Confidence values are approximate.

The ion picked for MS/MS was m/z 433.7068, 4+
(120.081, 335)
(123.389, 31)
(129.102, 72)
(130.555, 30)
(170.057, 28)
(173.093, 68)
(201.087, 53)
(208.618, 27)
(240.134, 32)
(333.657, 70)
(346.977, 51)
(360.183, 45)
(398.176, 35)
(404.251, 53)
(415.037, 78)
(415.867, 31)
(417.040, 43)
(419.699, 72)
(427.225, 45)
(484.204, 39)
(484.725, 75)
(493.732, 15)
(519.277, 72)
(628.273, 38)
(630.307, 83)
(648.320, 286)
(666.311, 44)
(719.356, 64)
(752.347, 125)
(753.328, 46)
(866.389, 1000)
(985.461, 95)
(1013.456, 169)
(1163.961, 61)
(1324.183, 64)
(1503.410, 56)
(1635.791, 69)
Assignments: 120.08 (Imm-F); 129.10 (y1-H2O); 173.09 (a2); 201.09 (b2); 360.18 (y6++); 404.25 (y3); 519.28 (y4); 630.31 (y5-H2O); 648.32 (y5); 719.36 (y6); 752.35 (b8); 866.39 (b9); 985.46 (a10); 1013.46 (b10)
Sequence: AEHRGGSGNFAEDKEK
Certainty: 90%
Mods: none
Intensity explained: 70%
Observed mass: 1730.798 Da

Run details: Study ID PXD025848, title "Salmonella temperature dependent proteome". Origin (species): Salmonella enterica subsp. enterica serovar Typhimurium str. 14028S. The protease used was trypsin. Acquired on Q Exactive.